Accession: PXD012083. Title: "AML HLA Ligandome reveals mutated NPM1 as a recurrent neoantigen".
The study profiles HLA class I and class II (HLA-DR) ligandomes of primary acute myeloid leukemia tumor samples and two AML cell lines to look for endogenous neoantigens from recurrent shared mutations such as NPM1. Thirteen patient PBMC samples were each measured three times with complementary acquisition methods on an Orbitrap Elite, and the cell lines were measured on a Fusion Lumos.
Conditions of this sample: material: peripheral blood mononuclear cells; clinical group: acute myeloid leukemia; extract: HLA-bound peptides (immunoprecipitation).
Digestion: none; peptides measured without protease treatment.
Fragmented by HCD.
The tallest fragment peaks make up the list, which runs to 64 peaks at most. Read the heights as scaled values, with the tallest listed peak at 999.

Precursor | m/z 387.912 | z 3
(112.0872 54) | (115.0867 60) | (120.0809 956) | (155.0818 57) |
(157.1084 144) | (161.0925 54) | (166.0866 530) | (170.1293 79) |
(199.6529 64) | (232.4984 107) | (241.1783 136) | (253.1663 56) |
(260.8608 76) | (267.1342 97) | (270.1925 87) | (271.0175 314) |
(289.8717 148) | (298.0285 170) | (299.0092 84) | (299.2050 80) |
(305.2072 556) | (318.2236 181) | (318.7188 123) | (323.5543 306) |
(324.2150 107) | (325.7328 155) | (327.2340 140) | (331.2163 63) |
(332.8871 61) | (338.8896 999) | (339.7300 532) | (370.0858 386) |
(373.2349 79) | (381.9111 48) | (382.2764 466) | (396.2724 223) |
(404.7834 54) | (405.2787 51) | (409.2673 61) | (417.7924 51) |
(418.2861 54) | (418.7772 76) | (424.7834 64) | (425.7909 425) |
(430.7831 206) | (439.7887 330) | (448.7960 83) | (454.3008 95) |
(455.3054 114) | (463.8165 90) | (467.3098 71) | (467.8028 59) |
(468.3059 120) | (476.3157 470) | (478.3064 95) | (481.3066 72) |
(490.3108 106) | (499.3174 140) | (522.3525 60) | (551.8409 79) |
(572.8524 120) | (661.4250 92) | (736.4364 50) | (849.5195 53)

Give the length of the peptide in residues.
Residue count: 9.

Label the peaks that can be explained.
112.09 immonium R-17
120.08 immonium F
157.11 b2^2
166.09 y1
267.13 y2
270.19 b4^2
339.73 b5-17^2
381.91 parent-18^3
396.27 b6-17^2
404.78 b6^2
409.27 b3-17
439.79 b7-17^2
490.31 b8-17^2
522.35 b4-17
736.44 y6
849.52 y7

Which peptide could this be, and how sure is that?
RRILRLSTF
Estimated confidence: 99%

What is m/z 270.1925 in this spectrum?
The m/z 270.1925 peak is b4^2, meaning the first 4 residues (RRIL), charge 2+.

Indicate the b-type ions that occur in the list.
b2, b4 and b6.

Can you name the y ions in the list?
y1, y2, y6 and y7.